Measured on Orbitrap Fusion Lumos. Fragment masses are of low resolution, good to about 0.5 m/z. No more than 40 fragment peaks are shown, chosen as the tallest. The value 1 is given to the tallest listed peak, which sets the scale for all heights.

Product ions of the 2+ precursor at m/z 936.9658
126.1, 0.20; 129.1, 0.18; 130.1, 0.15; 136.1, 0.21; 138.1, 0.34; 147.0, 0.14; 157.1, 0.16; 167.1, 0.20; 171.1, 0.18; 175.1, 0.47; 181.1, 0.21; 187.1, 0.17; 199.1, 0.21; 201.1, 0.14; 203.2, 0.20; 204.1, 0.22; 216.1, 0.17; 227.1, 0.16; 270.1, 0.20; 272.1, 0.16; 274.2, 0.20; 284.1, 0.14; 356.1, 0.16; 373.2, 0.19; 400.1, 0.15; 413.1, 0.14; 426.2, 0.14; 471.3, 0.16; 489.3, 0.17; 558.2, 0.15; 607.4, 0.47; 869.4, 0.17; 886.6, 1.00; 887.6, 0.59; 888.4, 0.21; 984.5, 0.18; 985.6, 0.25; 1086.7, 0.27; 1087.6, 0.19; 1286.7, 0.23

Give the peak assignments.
{"274.2": "y2", "373.2": "y3", "607.4": "y5", "984.5": "y8", "203.2": "b2", "489.3": "b5", "157.1": "y1-18", "356.1": "y3-17", "869.4": "y7-18", "886.6": "y8-98", "985.6": "y9-98", "1086.7": "y10-98", "1286.7": "y12-98", "272.1": "b3-18", "400.1": "b4-18", "471.3": "b5-18", "558.2": "b6-18", "175.1": "y1 or a2", "1087.6": "y10-98 13C"}

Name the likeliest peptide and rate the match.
{"SDSQASLTVPLS[+79.9663]PHVVR": "secure, 99%"}